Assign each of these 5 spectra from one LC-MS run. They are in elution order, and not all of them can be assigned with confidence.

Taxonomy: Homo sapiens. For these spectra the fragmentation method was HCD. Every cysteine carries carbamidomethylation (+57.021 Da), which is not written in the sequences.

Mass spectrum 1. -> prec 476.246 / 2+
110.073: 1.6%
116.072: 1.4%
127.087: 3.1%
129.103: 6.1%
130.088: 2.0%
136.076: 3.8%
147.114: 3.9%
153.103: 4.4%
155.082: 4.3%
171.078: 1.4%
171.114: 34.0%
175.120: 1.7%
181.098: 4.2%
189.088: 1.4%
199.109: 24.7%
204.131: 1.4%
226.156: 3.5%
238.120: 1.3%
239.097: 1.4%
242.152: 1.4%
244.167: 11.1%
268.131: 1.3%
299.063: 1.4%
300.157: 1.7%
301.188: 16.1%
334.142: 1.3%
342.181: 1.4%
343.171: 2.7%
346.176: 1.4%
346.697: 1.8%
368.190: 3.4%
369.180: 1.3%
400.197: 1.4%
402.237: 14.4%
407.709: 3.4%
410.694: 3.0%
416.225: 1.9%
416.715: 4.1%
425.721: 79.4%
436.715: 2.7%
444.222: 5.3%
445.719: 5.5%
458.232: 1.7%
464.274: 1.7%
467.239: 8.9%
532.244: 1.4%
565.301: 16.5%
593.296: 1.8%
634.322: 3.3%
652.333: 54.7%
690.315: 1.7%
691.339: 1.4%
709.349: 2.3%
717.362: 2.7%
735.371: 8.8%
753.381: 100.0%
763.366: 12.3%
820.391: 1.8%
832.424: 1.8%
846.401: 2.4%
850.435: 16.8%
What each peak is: y1 (147.114), y2 (244.167), y3 (301.188), y4 (402.237), y5 (565.301), y6 (652.333), y7 (753.381), y8 (850.435), y8(2+) (425.721), b2 (199.109), b3 (300.157), y1-H2O (129.103), y1-NH3 (130.088), y2-H2O (226.156), y6-H2O (634.322), y7-H2O (735.371), y7-H2O(2+) (368.190), y8-H2O (832.424), y8-H2O(2+) (416.715), b2-H2O (181.098), b4-H2O (369.180), b5-H2O (532.244), b7-H2O (690.315), a2 (171.114), parent-H2O(2+) (467.239), int GP-CO (127.087), int GP (155.082), int TS-H2O (171.078), int TS (189.088), imm(Y) (136.076)
Possible peptides:
#1 TPTSYTGPK, firm
Modified residues: none; Elemental formula: C42H66N10O15

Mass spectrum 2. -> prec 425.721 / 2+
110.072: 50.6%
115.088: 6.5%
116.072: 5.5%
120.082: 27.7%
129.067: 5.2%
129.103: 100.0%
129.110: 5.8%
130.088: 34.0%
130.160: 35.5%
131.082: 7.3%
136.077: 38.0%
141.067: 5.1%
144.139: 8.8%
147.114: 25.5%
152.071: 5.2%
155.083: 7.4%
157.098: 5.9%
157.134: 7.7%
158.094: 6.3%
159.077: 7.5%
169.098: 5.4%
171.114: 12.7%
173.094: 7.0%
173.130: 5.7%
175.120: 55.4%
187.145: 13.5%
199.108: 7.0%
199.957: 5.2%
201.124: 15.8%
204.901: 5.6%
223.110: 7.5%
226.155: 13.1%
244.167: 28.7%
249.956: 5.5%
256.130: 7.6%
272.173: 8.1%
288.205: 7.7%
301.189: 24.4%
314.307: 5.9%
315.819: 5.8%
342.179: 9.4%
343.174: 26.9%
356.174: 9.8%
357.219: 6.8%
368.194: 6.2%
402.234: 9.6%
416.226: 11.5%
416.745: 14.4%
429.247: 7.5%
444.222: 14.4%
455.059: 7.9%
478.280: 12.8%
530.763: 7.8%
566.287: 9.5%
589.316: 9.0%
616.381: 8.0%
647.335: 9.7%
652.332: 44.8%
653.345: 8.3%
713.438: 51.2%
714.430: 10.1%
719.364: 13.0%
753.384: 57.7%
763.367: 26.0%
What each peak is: y1 (147.114), y2 (244.167), y3 (301.189), y4 (402.234), y6 (652.332), y7 (753.384), b2 (199.108), y1-H2O (129.103), y1-NH3 (130.088), y2-H2O (226.155), y7-H2O(2+) (368.194), a2 (171.114), int TGP (256.130), imm(Y) (136.077)
Possible peptides:
#1 PTSYTGPK, firm
Modified residues: none; Elemental formula: C38H59N9O13

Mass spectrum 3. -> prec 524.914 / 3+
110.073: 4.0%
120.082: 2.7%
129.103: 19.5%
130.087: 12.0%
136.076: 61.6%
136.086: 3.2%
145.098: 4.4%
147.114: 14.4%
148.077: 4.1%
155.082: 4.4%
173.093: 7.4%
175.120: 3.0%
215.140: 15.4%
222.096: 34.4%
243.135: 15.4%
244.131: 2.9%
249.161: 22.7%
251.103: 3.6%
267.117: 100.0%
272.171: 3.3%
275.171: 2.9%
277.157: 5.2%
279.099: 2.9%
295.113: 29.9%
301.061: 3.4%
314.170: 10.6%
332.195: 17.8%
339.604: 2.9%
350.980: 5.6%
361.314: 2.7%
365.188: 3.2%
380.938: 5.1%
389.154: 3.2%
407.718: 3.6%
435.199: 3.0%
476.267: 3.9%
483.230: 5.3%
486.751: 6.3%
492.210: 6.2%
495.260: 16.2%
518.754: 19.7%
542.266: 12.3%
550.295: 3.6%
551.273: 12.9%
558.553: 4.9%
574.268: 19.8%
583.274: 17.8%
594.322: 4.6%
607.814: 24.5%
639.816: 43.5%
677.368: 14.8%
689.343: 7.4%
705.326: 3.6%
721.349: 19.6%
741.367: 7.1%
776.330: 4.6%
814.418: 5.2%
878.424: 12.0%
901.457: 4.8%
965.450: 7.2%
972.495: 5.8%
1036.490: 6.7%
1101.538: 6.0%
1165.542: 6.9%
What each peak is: y1 (147.114), y2 (275.171), y3 (332.195), y4 (495.260), y5 (594.322), y6 (741.367), y7 (878.424), y8 (965.450), y8(2+) (483.230), y9 (1036.490), y9(2+) (518.754), y10 (1165.542), y10(2+) (583.274), y11(2+) (639.816), y12(2+) (721.349), b2 (295.113), y1-H2O (129.103), y1-NH3 (130.087), y6-CH4SO (677.368), y8-CH4SO (901.457), y9-CH4SO (972.495), y9-CH4SO(2+) (486.751), y10-CH4SO (1101.538), y10-CH4SO(2+) (551.273), y10-H2O(2+) (574.268), y11-CH4SO(2+) (607.814), y12-CH4SO(2+) (689.343), a2 (267.117), int IE-CO (215.140), int IE (243.135), int YI-CO (249.161), int YI (277.157), imm(H) (110.073), imm(Y) (136.076)
Possible peptides:
#1 MYIEASHM(+15.99)VYGQK, firm
Modified residues: oxidation on M8; Elemental formula: C69H105N17O21S2

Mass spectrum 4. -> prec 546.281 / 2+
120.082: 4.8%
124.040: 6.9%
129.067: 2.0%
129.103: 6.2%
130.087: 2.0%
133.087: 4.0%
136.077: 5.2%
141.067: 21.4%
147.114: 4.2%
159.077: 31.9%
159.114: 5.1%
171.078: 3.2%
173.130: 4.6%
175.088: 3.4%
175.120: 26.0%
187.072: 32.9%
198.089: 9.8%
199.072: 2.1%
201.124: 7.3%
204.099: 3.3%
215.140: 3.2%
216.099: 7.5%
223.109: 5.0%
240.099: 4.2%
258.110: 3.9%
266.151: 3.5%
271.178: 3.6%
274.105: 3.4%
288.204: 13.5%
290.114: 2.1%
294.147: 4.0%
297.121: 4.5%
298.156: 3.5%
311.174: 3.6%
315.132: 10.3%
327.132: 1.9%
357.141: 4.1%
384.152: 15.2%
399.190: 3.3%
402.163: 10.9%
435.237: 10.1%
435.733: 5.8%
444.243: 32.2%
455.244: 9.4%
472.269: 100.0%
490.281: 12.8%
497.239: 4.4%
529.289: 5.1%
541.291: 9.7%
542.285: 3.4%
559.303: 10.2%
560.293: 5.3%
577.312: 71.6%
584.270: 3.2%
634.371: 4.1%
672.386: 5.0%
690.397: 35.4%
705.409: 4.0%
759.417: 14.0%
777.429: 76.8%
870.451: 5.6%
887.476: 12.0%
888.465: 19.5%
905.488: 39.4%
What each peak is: y1 (175.120), y7 (905.488), b2 (187.072), y7-H2O (887.476), y7-NH3 (888.465), y7-H2O(2+) (444.243), a2 (159.077)
Possible peptides:
#1 Q(+0.98)GKSLSEWR, speculative
#2 GEAEAFAIGAR, speculative

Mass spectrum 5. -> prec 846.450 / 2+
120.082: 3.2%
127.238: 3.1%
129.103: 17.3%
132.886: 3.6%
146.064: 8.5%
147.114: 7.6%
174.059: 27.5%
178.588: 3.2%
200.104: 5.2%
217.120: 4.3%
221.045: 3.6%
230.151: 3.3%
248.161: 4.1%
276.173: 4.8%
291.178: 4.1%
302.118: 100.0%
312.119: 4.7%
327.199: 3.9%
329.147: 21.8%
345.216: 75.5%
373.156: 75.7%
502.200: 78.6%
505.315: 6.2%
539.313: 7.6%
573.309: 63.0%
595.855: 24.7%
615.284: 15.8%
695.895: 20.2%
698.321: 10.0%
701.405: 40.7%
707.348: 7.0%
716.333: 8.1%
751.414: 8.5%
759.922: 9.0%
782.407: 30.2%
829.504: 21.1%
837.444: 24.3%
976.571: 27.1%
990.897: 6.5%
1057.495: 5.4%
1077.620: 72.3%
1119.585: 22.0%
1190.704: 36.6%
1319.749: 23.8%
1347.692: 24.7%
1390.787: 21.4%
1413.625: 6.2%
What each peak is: y1 (147.114), y2 (248.161), y3 (345.216), y5 (573.309), y6 (701.405), y7 (829.504), y8 (976.571), y9 (1077.620), y9(2+) (539.313), y10 (1190.704), y10(2+) (595.855), y11 (1319.749), y12 (1390.787), y12(2+) (695.895), y13(2+) (759.922), b1 (174.059), b2 (302.118), b3 (373.156), b4 (502.200), b5 (615.284), b6 (716.333), b9 (1119.585), b11 (1347.692), y1-H2O (129.103), y2-H2O (230.151), y13-NH3(2+) (751.414), b6-H2O (698.321), a1 (146.064), parent-H2O(2+) (837.444), int QA (200.104), int FK (276.173), int QAE (329.147), int TFKK (505.315), imm(F) (120.082)
Possible peptides:
#1 (+42.01)-MQAEITFKKPMPTK, firm
Modified residues: acetylation on the N-terminus; Elemental formula: C76H126N18O21S2